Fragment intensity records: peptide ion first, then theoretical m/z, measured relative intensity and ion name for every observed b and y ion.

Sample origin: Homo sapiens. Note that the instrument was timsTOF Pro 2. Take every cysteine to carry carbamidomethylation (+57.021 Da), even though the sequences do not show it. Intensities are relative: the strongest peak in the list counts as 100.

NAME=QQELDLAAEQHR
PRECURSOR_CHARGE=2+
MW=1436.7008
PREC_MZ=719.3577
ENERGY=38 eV
"mz","intensity","Annotation"
"257.1244","77","b2"
"312.1779","89","y2"
"440.2365","45","y3"
"569.2791","45","y4"
"614.2780","69","b5"
"640.3162","58","y5"
"711.3533","63","y6"
"727.3621","28","b6"
"824.4373","100","y7"
"939.4643","42","y8"
"1052.5483","37","y9"
"1181.5909","40","y10"
"1263.5964","43","b11"

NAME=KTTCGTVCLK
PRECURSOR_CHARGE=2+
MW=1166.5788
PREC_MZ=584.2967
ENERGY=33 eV
"mz","intensity","Annotation"
"420.2275","80","y3"
"620.3436","37","y5"
"677.3651","77","y6"
"748.3658","100","b7"
"837.3958","74","y7"
"938.4434","68","y8"
"1021.4805","52","b9"
"1039.4911","42","y9"

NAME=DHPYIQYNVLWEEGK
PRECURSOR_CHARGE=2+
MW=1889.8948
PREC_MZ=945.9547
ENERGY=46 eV
"mz","intensity","Annotation"
"253.0931","100","b2"
"350.1459","59","b3"
"626.2933","73","b5"
"648.2988","47","y5"
"754.3519","63","b6"
"761.3828","42","y6"
"1265.6161","46","y10"

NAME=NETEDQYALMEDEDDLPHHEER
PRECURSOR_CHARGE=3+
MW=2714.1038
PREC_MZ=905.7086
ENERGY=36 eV
"mz","intensity","Annotation"
"244.0928","53","b2"
"459.2330","54","y7++"
"516.7465","38","y8++"
"760.8160","51","y12++"
"804.3748","33","y6"
"826.3363","61","y13++"
"918.3969","51","y15++"
"999.9285","40","y16++"
"1185.9926","61","y19++"
"1236.5165","100","y20++"
"1276.5553","20","y10"

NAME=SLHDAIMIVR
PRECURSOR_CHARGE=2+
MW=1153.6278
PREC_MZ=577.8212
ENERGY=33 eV
"mz","intensity","Annotation"
"201.1234","6","b2"
"274.1874","4","y2"
"338.1823","24","b3"
"387.2714","6","y3"
"453.2092","13","b4"
"518.3119","27","y4"
"524.2463","13","b5"
"631.3960","26","y5"
"637.3304","7","b6"
"702.4331","69","y6"
"768.3709","6","b7"
"817.4600","100","y7"
"881.4550","5","b8"
"954.5189","23","y8"
"980.5234","2","b9"
"1067.6030","2","y9"

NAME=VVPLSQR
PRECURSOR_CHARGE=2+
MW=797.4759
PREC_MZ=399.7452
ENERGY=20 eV
"mz","intensity","Annotation"
"296.1969","17","b3"
"390.2096","40","y3"
"409.2809","17","b4"
"503.2936","100","y4"
"600.3464","43","y5"
"624.3715","15","b6"
"699.4148","75","y6"

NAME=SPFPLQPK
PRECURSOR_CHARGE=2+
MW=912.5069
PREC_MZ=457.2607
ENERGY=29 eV
"mz","intensity","Annotation"
"244.1656","42","y2"
"372.2242","40","y3"
"485.3082","30","y4"
"582.3610","100","y5"
"729.4294","24","y6"
"767.4086","27","b7"
"826.4822","22","y7"

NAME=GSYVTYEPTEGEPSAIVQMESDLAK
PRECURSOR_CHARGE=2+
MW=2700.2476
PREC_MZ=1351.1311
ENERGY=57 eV
"mz","intensity","Annotation"
"407.1925","53","b4"
"446.2609","100","y4"
"508.2402","95","b5"
"662.3356","36","y6"
"671.3035","68","b6"
"800.3461","50","b7"
"921.4346","23","y8"
"998.4465","56","b9"
"1020.5031","95","y9"
"1127.4891","53","b10"
"1133.5870","38","y10"
"1184.5106","41","b11"
"1574.7731","37","y15"

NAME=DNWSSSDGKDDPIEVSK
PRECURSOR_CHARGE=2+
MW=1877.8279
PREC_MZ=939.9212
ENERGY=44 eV
"mz","intensity","Annotation"
"333.2133","80","y3"
"416.1565","76","b3"
"462.2558","40","y4"
"503.1885","44","b4"
"672.3926","100","y6"
"677.2526","30","b6"
"787.4196","41","y7"
"792.2795","69","b7"
"1087.5630","36","y10"
"1092.4229","17","b10"
"1202.5900","63","y11"
"1207.4498","10","b11"
"1289.6219","30","y12"
"1376.6539","41","y13"

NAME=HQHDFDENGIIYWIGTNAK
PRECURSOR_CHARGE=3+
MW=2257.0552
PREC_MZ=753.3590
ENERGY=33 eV
"mz","intensity","Annotation"
"455.1779","20","b7++"
"476.7480","71","y8++"
"490.2620","24","y5"
"533.2900","72","y9++"
"540.7101","100","b9++"
"597.2521","73","b10++"
"603.3461","40","y6"
"653.7942","48","b11++"
"665.2791","64","b5"
"735.3259","65","b12++"
"789.4254","55","y7"
"884.9075","35","b14++"
"952.4887","38","y8"
"1065.5728","46","y9"
"1080.4130","27","b9"
"1178.6569","45","y10"
"1193.4971","22","b10"

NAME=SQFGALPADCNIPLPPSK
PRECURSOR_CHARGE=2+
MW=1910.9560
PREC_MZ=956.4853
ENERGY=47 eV
"mz","intensity","Annotation"
"331.1976","42","y3"
"420.1878","22","b4"
"428.2504","63","y4"
"491.2249","100","b5"
"604.3090","56","b6"
"638.3872","54","y6"
"751.4713","46","y7"
"772.3988","46","b8"
"1140.5718","58","y10"
"1308.6616","41","y12"
"1421.7457","54","y13"

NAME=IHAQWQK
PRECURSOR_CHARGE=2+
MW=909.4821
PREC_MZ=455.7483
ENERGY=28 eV
"mz","intensity","Annotation"
"322.1874","100","b3"
"461.2507","43","y3"
"589.3093","59","y4"
"660.3464","63","y5"
"764.3839","47","b6"
"797.4053","42","y6"

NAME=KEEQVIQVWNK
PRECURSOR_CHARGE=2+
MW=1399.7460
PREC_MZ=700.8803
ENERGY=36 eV
"mz","intensity","Annotation"
"387.1874","74","b3"
"447.2350","88","y3"
"515.2460","100","b4"
"546.3035","59","y4"
"614.3144","40","b5"
"674.3621","45","y5"
"727.3985","56","b6"
"787.4461","53","y6"
"855.4570","51","b7"
"886.5145","42","y7"
"1143.6157","32","y9"
"1272.6583","7","y10"